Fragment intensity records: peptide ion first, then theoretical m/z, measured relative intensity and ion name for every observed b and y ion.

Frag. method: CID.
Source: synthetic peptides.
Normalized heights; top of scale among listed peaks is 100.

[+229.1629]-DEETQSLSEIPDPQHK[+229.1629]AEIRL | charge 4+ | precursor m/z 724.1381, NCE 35
766.941;100[y11++] 660.901;37[y9++] 931.520;30[y14++] 823.483;14[y12++]
888.004;12[y13++] 832.389;11[b5] 440.936;10[y9+++] 704.330;8[b4]
549.324;7[y12+++] 1032.505;7[b7] 511.630;6[y11+++] 919.421;6[b6]
659.044;5[y15+++] 688.055;5[y16+++] 1031.578;5[y16++] 603.282;4[b3]
988.062;4[y15++] 1248.579;4[b9] 548.345;3[y7++] 401.287;2[y3]
765.062;2[b16+++] 921.484;2[b20+++] 345.197;1[b1] 408.586;1[y8+++]
474.240;1[b2] 530.330;1[y4] 601.367;1[y5] 764.423;1[y18+++]
788.741;1[b17+++] 869.450;1[b19+++] 1361.663;1[b10]

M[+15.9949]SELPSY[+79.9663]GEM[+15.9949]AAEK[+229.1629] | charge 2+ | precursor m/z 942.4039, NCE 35
704.307;100[y10++] 1407.606;78[y10] 760.849;51[y11++] 376.276;18[y1]
980.492;16[y7] 505.318;14[y2] 364.117;13[b3] 477.201;12[b4]
904.316;12[b7] 923.471;11[y6] 1508.532;11[b13] 576.355;10[y3]
647.393;9[y4] 794.428;8[y5] 825.370;8[y12++] 868.886;8[y13++]
1223.522;7[y8] 1310.554;6[y9] 1520.691;6[y11] 655.781;5[y9++]
1237.415;5[b10] 1379.490;5[b12] 661.286;4[b6] 1308.452;4[b11]
1090.380;3[b9] 490.750;2[y7++] 574.254;2[b5] 612.264;2[y8++]
961.337;2[b8]

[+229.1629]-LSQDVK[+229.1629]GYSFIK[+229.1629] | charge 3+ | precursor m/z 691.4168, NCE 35
700.439;100[y8++] 673.372;71[b4] 865.498;57[y11++] 943.545;23[y6]
848.987;22[b11++] 565.353;21[b6++] 675.395;21[b8++] 723.460;21[y4]
792.445;21[b10++] 650.905;19[y7++] 376.276;18[y1] 718.911;18[b9++]
593.863;14[b7++] 343.254;12[b1] 636.428;11[y3] 757.953;11[y9++]
489.360;10[y2] 821.982;9[y10++] 886.524;7[y5] 772.440;6[b5]
430.286;5[b2] 558.345;4[b3] 1129.698;1[b6] 1300.803;1[y7]